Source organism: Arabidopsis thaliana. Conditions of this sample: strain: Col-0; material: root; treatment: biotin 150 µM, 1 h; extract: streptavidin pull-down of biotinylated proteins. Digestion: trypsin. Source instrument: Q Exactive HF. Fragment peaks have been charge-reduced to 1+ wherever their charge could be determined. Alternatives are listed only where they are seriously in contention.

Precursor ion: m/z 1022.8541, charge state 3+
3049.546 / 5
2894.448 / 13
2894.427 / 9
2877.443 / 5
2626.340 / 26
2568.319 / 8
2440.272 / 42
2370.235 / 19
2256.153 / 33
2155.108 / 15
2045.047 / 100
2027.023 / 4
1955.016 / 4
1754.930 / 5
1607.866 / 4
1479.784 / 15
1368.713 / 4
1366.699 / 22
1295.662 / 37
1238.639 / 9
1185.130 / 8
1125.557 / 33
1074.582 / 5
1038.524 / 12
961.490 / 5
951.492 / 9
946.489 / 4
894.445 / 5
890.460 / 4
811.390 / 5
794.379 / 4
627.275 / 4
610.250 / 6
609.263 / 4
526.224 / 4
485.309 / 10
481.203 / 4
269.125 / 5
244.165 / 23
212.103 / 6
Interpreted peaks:
* 244.165 = y2
* 485.309 = y4
* 951.492 = y8
* 1038.524 = y9
* 1125.557 = y10
* 1238.639 = y11
* 1295.662 = y12
* 1366.699 = y13
* 1479.784 = y14
* 1607.866 = y15
* 1955.016 = y18
* 2155.108 = y20
* 2256.153 = y21
* 1185.130 = y22++
* 2440.272 = y23
* 2626.340 = y25
* 946.489 = y27+++
* 2894.448 = y28
* 627.275 = b7
* 811.390 = b9
* 794.379 = b16++
* 2877.443 = y28-NH3
* 212.103 = b3-H2O
* 481.203 = b6-NH3
* 609.263 = b7-H2O
* 610.250 = b7-NH3
* 269.125 = internal-GPN
Candidates:
  ATGPNGEALTAEEAFKLAGISSGFFDLQPK - 0.99
Theoretical neutral mass: 3065.5346 Da; From protein: Phenylalanine ammonia-lyase 1 (PAL1, P35510); Protein positions: 233-262; Organism: Arabidopsis thaliana; Residues the ladder does not order: A1-T2, P4-N5, G6-E7, A11-E12, E13-F15, G23-D26, L27-Q28, P29-K30